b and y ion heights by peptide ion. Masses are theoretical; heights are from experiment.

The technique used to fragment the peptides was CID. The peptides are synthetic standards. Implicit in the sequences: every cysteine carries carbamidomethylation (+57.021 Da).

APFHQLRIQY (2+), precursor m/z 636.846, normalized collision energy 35
(310.140 3) y2
(316.166 2) b3
(423.224 3) y3
(425.738 10) b7++
(453.224 10) b4
(479.267 50) y7++
(482.280 7) b8++
(546.309 100) b9++
(552.801 30) y8++
(579.325 22) y4
(581.283 12) b5
(601.327 34) y9++
(692.409 32) y5
(694.367 11) b6
(820.468 45) y6
(850.468 12) b7
(957.526 23) y7
(963.552 13) b8
(1104.595 11) y8

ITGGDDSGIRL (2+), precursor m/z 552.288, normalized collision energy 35
(215.139 25) b2
(272.160 1) b3
(288.203 15) y2
(329.182 3) b4
(330.687 2) y6++
(388.201 1) y7++
(401.287 3) y3
(416.712 3) y8++
(444.209 9) b5
(445.222 8) y9++
(458.309 17) y4
(486.741 22) b10++
(495.746 30) y10++
(545.341 13) y5
(559.236 2) b6
(646.268 4) b7
(660.367 15) y6
(703.289 5) b8
(775.394 11) y7
(816.373 6) b9
(832.416 8) y8
(889.437 100) y9
(972.474 3) b10
(990.485 16) y10

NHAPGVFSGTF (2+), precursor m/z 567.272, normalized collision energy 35
(166.086 6) y1
(252.109 3) b2
(267.134 3) y2
(323.146 5) b3
(324.155 2) y3
(405.698 1) b8++
(411.187 5) y4
(420.199 2) b4
(434.209 2) b9++
(477.220 3) b5
(484.733 57) b10++
(510.251 14) y10++
(558.256 100) y5
(576.289 15) b6
(723.357 12) b7
(810.389 4) b8
(811.398 6) y8
(867.411 5) b9
(968.458 8) b10